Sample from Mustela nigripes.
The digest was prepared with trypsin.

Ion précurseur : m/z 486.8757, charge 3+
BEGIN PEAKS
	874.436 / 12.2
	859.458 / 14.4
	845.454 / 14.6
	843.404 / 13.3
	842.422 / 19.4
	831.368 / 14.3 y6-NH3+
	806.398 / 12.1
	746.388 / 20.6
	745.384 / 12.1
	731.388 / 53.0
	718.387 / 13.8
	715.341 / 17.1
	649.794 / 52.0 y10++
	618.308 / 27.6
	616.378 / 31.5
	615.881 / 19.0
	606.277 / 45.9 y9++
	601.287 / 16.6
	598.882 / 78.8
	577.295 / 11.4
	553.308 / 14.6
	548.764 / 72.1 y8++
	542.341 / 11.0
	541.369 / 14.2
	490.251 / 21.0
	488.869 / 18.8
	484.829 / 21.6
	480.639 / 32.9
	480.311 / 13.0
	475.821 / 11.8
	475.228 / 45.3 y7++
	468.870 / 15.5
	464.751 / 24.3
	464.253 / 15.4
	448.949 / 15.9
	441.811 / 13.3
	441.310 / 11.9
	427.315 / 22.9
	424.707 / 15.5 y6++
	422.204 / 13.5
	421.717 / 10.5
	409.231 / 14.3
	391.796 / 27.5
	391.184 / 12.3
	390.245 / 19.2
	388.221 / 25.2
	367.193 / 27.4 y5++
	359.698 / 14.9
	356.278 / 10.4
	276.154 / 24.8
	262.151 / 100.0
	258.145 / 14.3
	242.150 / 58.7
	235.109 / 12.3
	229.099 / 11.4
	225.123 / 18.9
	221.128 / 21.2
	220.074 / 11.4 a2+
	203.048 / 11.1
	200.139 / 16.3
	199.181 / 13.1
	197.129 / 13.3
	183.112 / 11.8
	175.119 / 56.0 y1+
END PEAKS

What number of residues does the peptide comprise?
A total of 11 residues.

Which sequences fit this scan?
C(cam)SDFTDEIC(cam)RR (confident)